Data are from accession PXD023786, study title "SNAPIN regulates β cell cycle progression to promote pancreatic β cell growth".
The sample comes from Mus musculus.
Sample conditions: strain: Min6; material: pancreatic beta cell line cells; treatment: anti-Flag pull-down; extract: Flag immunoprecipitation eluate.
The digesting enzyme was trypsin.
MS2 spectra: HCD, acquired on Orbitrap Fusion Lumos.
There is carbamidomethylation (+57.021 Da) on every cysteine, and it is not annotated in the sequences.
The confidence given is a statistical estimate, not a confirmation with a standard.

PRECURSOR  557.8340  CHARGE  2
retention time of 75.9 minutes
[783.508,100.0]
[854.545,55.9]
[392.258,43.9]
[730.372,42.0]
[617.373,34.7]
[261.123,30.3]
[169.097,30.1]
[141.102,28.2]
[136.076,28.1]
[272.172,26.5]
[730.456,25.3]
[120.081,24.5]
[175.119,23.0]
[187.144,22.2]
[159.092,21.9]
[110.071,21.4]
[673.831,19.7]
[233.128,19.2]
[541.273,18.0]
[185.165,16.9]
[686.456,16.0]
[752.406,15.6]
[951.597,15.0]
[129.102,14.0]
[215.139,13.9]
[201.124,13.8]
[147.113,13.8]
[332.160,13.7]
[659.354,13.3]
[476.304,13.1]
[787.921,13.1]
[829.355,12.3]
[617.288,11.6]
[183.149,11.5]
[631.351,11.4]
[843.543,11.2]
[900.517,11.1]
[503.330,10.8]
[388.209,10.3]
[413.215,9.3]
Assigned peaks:
175.119	y1 +R
686.456	y6
783.508	y7 +P
392.258	y7^2
854.545	y8 +A
951.597	y9 +P
476.304	y9^2
261.123	b2 +YP
332.160	b3 +A
233.128	a2
141.102	int(PA-28)
169.097	int(PA)
201.124	int(SL)
136.076	Y immonium
Possible identities: {"YPAPSLVIVR": "99%"}
Elemental formula: C53H87N13O13
Intensity explained: 49%
Bond coverage: 5 of 9
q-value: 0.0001
Protein: Transmembrane protein 59 (Tmem59, Q9QY73)
Taxon: Mus musculus